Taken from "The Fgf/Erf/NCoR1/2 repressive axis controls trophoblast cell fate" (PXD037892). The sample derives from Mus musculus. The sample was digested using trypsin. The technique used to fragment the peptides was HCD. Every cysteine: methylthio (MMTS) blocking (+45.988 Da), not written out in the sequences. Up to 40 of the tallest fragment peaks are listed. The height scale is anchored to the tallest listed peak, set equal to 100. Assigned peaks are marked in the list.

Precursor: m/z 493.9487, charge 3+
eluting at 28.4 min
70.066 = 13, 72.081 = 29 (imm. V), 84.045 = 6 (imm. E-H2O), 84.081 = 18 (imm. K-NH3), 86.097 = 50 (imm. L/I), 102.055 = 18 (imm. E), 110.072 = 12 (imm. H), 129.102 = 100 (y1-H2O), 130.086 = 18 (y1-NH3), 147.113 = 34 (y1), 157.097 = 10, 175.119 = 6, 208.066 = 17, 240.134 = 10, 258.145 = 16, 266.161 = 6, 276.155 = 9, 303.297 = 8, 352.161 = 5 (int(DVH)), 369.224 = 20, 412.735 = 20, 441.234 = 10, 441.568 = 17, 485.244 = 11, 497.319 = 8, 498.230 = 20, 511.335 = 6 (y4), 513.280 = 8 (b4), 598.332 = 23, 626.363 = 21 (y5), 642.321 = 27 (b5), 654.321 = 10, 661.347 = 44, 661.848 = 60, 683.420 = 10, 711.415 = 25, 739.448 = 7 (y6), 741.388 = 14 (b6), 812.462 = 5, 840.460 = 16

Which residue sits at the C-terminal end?
It is lysine (K).

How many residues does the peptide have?
Peptide length = 12 residues.

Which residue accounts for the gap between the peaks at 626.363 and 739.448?
The distance between the peaks is 113.085, which fits the residue mass of leucine or isoleucine (L/I), 113.084.

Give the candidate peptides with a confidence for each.
LRNEEVIDVHKK
Conf.: 0.99
Runners-up: none in contention